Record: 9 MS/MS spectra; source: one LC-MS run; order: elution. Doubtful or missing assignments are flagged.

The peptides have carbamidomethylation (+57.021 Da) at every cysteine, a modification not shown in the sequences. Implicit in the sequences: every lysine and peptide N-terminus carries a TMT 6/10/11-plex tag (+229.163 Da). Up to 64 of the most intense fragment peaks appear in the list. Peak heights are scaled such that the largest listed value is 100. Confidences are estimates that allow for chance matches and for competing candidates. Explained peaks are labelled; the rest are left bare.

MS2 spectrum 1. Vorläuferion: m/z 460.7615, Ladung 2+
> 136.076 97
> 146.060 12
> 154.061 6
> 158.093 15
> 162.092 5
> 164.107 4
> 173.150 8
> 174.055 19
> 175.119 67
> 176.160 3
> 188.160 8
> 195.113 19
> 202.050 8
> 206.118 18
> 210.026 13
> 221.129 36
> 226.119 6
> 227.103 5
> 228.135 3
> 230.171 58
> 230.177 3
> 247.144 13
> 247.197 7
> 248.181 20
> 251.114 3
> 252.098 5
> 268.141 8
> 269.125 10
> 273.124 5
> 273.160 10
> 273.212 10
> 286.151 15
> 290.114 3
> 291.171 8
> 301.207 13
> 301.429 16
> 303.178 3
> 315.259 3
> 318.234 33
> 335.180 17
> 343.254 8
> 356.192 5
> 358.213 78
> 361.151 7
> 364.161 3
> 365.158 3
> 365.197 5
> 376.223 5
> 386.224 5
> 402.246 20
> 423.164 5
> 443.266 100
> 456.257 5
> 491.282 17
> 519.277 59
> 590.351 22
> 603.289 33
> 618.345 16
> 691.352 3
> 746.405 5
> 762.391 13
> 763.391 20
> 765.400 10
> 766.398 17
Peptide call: unknown
Measured neutral mass: 919.508 Da

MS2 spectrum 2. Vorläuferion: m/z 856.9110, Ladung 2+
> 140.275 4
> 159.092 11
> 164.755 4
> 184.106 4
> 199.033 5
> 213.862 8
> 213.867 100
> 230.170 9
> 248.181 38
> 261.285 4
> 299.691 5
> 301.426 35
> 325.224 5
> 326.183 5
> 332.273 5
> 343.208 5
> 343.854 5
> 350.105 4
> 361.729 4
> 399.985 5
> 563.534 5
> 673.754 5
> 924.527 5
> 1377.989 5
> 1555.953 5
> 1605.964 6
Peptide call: unknown
Measured neutral mass: 1711.807 Da

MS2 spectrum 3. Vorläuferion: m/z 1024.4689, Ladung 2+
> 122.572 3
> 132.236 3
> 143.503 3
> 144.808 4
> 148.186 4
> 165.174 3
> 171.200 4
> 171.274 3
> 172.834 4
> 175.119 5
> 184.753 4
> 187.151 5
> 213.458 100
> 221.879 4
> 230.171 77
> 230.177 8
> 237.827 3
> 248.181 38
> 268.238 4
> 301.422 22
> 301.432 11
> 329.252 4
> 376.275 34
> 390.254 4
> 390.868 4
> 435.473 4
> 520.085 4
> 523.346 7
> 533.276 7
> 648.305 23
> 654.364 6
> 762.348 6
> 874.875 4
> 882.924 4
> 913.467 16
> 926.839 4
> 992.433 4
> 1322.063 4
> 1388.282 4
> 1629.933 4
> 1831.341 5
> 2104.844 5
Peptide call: not identified
Measured neutral mass: 2046.923 Da

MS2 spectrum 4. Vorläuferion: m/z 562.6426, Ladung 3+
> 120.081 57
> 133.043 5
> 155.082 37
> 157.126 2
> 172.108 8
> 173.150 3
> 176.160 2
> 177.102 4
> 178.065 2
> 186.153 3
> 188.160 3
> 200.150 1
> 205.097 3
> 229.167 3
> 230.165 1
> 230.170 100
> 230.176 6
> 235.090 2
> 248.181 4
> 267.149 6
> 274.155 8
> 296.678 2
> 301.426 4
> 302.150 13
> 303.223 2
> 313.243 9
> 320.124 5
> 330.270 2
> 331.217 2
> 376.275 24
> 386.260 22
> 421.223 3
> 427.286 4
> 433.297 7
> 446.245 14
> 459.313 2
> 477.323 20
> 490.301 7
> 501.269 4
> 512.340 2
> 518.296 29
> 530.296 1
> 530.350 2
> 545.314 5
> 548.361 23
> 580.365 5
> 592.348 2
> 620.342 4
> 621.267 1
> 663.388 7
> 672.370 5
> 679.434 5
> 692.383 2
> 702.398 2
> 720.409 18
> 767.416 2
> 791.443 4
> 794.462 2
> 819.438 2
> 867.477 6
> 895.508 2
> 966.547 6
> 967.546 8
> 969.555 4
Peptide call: not identified
Measured neutral mass: 1684.906 Da

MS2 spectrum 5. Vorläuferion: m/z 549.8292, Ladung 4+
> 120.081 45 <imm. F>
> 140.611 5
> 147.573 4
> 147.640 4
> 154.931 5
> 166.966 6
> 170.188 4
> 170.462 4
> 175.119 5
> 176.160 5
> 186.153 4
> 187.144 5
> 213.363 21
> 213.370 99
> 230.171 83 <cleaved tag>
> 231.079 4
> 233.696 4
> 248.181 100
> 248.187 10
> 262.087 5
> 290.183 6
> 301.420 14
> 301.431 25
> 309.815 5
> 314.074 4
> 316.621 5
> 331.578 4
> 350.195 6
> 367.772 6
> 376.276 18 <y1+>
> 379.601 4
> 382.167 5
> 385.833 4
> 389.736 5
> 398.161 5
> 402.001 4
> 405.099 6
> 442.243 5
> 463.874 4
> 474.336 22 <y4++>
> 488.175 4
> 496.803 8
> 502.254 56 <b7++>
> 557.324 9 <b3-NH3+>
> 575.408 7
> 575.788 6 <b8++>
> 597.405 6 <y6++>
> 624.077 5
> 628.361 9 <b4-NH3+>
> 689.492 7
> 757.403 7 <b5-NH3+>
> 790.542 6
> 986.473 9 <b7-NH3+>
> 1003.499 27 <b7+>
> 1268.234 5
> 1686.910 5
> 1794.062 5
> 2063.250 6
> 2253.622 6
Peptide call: RTSAENDFVTIKK, probability 75% / another sequence or form, probability 25%
Measured neutral mass: 2195.288 Da

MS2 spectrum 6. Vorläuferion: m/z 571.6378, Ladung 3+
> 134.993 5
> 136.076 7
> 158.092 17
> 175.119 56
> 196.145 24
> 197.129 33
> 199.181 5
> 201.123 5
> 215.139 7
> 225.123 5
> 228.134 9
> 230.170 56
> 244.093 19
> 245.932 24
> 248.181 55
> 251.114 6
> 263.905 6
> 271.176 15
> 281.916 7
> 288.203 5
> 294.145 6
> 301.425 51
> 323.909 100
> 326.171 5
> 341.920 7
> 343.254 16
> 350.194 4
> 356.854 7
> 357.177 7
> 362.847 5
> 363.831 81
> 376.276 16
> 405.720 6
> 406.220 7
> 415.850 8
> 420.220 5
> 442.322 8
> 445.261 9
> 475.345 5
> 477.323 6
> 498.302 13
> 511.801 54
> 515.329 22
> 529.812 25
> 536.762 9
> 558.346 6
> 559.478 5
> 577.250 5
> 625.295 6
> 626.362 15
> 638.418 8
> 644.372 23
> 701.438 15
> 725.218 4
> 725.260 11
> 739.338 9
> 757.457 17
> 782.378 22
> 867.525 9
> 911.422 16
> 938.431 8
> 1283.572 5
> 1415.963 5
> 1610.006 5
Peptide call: no peptide assigned
Measured neutral mass: 1711.892 Da

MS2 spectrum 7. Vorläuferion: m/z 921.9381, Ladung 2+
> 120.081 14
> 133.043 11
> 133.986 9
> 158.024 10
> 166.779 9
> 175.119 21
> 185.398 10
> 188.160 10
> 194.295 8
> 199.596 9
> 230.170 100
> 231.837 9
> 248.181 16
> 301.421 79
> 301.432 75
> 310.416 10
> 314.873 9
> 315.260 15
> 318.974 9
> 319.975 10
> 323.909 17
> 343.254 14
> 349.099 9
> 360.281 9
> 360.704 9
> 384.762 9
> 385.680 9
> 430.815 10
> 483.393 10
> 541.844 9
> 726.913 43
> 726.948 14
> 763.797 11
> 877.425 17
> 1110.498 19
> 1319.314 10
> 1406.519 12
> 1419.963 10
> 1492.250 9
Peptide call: no peptide assigned
Measured neutral mass: 1841.862 Da

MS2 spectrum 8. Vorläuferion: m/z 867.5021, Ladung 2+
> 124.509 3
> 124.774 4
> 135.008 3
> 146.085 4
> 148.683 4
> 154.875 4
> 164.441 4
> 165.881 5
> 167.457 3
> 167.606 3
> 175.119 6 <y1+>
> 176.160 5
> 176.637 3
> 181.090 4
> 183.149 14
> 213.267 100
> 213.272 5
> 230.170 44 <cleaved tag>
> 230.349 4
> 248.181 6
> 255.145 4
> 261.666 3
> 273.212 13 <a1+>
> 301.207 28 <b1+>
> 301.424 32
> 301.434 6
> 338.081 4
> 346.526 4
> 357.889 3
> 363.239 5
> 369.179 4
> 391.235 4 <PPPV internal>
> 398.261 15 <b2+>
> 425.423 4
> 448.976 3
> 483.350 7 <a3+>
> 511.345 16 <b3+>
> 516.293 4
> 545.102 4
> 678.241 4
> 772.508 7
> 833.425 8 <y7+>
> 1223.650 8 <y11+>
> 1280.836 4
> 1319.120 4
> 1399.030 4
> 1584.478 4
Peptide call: APLPPPVPSQFQAR, probability 65% / another sequence or form, probability 35%
Measured neutral mass: 1732.990 Da

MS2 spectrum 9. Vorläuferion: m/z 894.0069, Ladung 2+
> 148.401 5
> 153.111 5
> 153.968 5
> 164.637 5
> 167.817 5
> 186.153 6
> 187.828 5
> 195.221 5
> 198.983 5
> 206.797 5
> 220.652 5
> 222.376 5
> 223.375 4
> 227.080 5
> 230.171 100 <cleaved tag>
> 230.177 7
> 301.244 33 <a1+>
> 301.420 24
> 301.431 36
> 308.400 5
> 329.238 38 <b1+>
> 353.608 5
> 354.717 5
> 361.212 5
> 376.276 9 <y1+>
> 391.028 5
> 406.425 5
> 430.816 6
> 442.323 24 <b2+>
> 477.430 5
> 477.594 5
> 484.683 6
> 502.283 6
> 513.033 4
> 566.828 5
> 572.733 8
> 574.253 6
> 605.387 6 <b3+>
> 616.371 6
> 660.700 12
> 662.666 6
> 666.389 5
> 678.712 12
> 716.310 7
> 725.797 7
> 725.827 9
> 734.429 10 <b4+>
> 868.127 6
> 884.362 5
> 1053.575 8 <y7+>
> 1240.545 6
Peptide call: VIYEGLTNYEK, probability 60% / another sequence or form, probability 40%
Measured neutral mass: 1785.999 Da

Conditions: Species sampled: Mus musculus. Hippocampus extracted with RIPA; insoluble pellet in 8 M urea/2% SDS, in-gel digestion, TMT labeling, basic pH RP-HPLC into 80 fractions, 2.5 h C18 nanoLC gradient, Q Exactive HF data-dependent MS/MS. The sample: run type: fraction series; material: hippocampus; time: 12 months of age; extract: RIPA-insoluble fraction (8 M urea, 2% SDS); tmt mix: wild type and N40K transgenic; fraction: 15. For digestion, trypsin was used. Instrument = Q Exactive HF; fragmentation = HCD.